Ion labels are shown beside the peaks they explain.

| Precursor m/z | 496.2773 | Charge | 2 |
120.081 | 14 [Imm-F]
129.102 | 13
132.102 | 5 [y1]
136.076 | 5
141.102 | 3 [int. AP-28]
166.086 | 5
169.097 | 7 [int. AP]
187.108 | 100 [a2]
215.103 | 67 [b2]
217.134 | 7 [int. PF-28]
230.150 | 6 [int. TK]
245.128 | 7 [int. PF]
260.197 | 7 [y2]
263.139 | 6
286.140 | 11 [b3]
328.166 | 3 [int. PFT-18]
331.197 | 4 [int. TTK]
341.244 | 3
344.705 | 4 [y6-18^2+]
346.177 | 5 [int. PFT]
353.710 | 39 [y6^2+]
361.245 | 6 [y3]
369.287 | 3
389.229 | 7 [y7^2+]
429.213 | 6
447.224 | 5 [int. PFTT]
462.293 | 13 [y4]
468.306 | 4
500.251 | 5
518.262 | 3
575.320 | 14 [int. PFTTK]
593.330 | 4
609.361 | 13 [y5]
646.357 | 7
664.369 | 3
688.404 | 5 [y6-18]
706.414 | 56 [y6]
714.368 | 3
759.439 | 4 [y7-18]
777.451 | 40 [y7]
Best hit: DVAPFTTKI
Match confidence: 0.99
Could also be: none
PTMs: none
Molecular formula: C46H74N10O14
Theoretical neutral mass: 990.5386 Da
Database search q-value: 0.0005
Organism: Homo sapiens
Precursor neutral mass: 990.540 Da
Order not shown by the fragments: D1-V2

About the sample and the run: Species of origin: Homo sapiens. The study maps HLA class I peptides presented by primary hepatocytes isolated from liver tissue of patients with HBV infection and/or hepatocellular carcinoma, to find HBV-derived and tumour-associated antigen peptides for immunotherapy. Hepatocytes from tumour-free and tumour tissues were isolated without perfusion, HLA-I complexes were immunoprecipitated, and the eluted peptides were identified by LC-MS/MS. Experimental condition: extract: HLA-I bound peptides (immunoprecipitation). No enzymatic digestion preceded the measurement of these peptides. MS instrument: Orbitrap Fusion Lumos | fragmentation: HCD.